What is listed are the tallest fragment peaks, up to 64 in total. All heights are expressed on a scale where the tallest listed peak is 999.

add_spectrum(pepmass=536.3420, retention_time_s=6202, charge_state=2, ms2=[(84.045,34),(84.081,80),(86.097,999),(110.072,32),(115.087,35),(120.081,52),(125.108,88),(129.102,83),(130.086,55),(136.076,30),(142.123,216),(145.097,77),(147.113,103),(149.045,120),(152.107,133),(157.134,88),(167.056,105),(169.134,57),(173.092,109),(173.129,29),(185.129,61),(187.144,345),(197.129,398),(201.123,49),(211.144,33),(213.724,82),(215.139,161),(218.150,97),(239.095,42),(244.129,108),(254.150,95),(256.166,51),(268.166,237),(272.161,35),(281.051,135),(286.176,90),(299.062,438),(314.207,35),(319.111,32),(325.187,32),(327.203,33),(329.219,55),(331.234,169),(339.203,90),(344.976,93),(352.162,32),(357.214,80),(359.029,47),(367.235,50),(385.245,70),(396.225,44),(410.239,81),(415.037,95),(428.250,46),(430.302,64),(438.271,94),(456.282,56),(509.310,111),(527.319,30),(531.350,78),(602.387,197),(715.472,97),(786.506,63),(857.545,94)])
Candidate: LTAAIATVLAK (prob. 0.99)
Error: -0.5 ppm | Explained intensity: 64% | Measured neutral mass: 1070.669 Da | Specificity: one end was not made by the enzyme | Order not shown by the fragments: L1-T2
Fragment matches:
147.113	y1
218.150	y2
331.234	y3
430.302	y4
531.350	y5
602.387	y6
715.472	y7
786.506	y8
857.545	y9
215.139	b2
286.176	b3
357.214	b4
129.102	y1-H2O
130.086	y1-NH3
201.123	y2-NH3
314.207	y3-NH3
385.245	y8-NH3++
197.129	b2-H2O
268.166	b3-H2O
339.203	b4-H2O
187.144	a2
329.219	a4
145.097	int TA-CO
157.134	int AI-CO
173.092	int TA
185.129	int AI
244.129	int TAA
254.150	int ATV-H2O
256.166	int AAI
272.161	int ATV
327.203	int AAIA
84.081	Imm-K-NH3
86.097	Imm-L/I

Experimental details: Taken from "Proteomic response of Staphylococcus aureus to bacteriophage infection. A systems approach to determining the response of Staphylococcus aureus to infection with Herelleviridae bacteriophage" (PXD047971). Origin (species): Staphylococcus aureus. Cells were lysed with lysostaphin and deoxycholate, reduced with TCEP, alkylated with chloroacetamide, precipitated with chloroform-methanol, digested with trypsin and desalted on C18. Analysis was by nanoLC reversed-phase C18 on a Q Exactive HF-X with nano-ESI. Recorded for this sample: strain: SA191REV (sequence type 239); material: cells; medium: LB. Proteins were cut into peptides with trypsin.